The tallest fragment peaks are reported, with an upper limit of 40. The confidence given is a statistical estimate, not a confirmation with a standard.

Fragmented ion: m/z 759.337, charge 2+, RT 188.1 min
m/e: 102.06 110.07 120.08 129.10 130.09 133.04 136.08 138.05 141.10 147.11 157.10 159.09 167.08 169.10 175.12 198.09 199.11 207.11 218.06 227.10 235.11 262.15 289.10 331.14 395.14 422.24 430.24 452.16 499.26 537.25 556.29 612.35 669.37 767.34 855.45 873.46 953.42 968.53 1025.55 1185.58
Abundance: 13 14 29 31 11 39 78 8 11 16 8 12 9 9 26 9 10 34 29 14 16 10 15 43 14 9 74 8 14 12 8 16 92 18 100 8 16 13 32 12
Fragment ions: 175.12 [y_1] | 262.15 [y_2] | 430.24 [y_4] | 767.34 [y_7] | 953.42 [y_8] | 235.11 [b_2] | 395.14 [b_3] | 452.16 [b_4] | 499.26 [y_5-H3PO4] | 612.35 [y_6-H3PO4] | 669.37 [y_7-H3PO4] | 855.45 [y_8-H3PO4] | 968.53 [y_9-H3PO4] | 1025.55 [y_10-H3PO4] | 1185.58 [y_11-H3PO4] | 207.11 [a_2] | 141.10 [internal PA-CO] | 169.10 [internal PA] | 218.06 [internal C[Carbamidomethyl]G] | 289.10 [internal AC[Carbamidomethyl]G] | 331.14 [internal C[Carbamidomethyl]GL] | 133.04 [immonium C(cam)] | 136.08 [immonium Y] | 159.09 [immonium W]
Call: YAC[Carbamidomethyl]GLWGLS[Phospho]PASR [99%]
Modifications: carbamidomethylation on C3 and phosphorylation on S9; Chemical formula: C64H97N18O21PS; Explained intensity: 78%; Bond coverage: 8 of 12; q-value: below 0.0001; Species: Homo sapiens; Neutral mass: 1516.659 Da; Order not fixed by the main ion series: Y1-A2, G7-S9, P10-A11

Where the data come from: Sample source (organism): Homo sapiens. Digest: trypsin. Tandem mass spectra were obtained on Q Exactive Plus by means of HCD fragmentation.